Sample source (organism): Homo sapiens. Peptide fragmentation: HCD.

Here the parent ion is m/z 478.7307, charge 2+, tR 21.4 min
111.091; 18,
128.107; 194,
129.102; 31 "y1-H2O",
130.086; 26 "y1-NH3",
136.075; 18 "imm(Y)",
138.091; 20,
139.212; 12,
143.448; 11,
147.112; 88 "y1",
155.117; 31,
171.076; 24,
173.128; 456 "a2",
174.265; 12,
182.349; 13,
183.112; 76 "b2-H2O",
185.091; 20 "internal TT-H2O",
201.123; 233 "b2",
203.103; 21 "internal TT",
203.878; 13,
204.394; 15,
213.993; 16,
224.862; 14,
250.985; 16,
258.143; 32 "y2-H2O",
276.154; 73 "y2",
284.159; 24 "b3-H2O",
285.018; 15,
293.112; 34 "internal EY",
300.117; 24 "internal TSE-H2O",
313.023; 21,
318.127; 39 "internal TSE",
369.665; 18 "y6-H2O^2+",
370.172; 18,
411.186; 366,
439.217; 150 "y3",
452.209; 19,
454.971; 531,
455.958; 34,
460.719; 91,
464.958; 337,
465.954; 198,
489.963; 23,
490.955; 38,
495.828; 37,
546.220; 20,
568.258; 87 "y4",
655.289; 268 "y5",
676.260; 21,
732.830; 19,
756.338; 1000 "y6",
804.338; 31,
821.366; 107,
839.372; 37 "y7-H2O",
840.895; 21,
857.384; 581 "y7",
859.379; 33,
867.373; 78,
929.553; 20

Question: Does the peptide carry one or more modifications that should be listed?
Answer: Nope.

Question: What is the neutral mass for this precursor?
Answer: 955.447 Da, calculated as (m/z − 1.00728) × 2.

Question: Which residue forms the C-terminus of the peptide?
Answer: K, lysine.

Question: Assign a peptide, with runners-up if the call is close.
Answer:
#1 VTTSEYEK (high, 99%)

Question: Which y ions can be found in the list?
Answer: y1, y2, y3, y4, y5, y6 and y7.

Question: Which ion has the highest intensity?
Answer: m/z 756.338 is assigned as y6, that is, the last 6 residues (TSEYEK), charge 1+.